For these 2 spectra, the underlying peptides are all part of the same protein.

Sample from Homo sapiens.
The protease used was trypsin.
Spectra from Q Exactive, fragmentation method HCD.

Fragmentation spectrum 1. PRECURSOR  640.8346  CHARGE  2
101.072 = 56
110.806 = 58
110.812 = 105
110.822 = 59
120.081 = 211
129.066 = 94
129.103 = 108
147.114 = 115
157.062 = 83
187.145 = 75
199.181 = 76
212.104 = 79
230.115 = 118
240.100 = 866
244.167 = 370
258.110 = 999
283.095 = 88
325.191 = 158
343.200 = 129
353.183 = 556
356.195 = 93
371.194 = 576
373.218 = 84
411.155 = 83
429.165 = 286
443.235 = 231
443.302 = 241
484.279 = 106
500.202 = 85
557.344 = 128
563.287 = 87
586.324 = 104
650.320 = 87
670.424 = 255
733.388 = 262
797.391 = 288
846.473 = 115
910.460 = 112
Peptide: (+27.99)-QTLLFSATM(+15.99)PK
Estimated confidence: 90%
Other candidates: none
Annotated peaks: Imm-Q = 101.072 | Imm-F = 120.081 | a1 = 129.066 | y1-H2O = 129.103 | y1 = 147.114 | b1 = 157.062 | a2 = 230.115 | b2-H2O = 240.100 | y2 = 244.167 | b2 = 258.110 | a3 = 343.200 | b3-H2O = 353.183 | b3 = 371.194 | b4 = 484.279 | y5 = 563.287 | y6-CH4SO = 586.324 | y6 = 650.320 | y7-CH4SO = 733.388 | y7 = 797.391 | y8-CH4SO = 846.473

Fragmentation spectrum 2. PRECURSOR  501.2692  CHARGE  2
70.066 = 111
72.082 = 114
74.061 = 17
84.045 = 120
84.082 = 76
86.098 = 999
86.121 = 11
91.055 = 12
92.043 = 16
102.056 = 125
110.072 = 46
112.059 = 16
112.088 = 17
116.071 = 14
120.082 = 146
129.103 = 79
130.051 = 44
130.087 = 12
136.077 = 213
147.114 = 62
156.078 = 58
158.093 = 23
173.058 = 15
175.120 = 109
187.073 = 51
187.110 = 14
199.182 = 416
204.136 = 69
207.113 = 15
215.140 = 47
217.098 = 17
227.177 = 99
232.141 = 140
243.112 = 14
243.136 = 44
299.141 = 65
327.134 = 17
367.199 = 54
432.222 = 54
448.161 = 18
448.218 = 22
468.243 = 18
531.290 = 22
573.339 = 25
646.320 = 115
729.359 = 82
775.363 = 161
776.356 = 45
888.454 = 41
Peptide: ILES(+27.99)VAEGR
Estimated confidence: 90%
Other candidates: none
Annotated peaks: Imm-V = 72.082 | Imm-E-H2O = 84.045 | Imm-L/I = 86.098 | Imm-E = 102.056 | Imm-R-NH3 = 112.088 | y1-NH3 = 158.093 | y1 = 175.120 | EG internal = 187.073 | a2 = 199.182 | LE-CO internal = 215.140 | b2 = 227.177 | y2 = 232.141 | LE internal = 243.136 | y4 = 432.222 | y5 = 531.290 | y6 = 646.320 | y7 = 775.363 | y8 = 888.454

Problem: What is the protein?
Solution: Probable ATP-dependent RNA helicase DDX41 (DDX41, Q9UJV9).

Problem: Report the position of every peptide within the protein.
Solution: ILESVAEGR (116-124), QTLLFSATMPK (370-380).

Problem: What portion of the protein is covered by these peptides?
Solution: Covered: 20 of 622 residues = 3%.